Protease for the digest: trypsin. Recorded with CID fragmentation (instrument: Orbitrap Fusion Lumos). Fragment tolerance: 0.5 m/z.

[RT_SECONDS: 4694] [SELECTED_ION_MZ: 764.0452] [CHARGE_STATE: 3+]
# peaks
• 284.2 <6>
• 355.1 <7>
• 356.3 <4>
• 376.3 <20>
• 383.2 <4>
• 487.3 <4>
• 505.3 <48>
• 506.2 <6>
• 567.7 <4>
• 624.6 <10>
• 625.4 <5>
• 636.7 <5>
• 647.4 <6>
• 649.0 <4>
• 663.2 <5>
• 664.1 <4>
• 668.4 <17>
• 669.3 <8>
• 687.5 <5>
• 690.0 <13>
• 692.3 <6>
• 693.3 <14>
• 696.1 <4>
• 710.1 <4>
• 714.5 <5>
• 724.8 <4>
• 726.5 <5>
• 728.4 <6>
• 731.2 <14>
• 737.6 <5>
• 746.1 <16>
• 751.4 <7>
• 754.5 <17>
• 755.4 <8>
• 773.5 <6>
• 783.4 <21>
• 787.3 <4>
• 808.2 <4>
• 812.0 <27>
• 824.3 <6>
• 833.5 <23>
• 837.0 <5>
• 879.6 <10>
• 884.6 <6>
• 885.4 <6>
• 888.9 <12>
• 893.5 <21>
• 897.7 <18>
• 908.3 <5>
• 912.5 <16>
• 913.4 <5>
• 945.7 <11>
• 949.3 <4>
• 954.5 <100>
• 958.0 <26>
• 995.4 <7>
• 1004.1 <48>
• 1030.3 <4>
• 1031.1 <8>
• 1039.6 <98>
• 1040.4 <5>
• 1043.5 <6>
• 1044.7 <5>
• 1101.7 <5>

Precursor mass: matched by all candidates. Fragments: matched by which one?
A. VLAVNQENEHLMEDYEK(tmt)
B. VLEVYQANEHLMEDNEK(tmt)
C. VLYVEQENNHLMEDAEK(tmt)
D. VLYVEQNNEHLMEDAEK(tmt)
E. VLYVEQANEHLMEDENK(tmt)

A = VLAVNQENEHLMEDYEK(tmt). Matched b and y ions stand at 22 for A, 8 for B, 6 for C, 6 for D and 7 for E.

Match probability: 0.99
Labelled peaks: 284.2 b3, 376.3 y1, 383.2 b4, 487.3 y2-H2O, 505.3 y2, 506.2 y2 isotope, 567.7 b10++, 624.6 b11++, 647.4 y8++, 668.4 y3, 669.3 y3 isotope, 690.0 b12++, 693.3 y15+++, 731.2 y16+++, 754.5 b7, 755.4 b7 isotope, 783.4 y4, 812.0 b14++, 833.5 y11++, 888.9 y12-NH3++ or y12-H2O++, 893.5 b15++, 897.7 y12++, 912.5 y5, 913.4 y5 isotope, 945.7 y13-H2O++, 954.5 y13++, 958.0 b16++, 1004.1 y14++, 1039.6 y15++, 1043.5 y6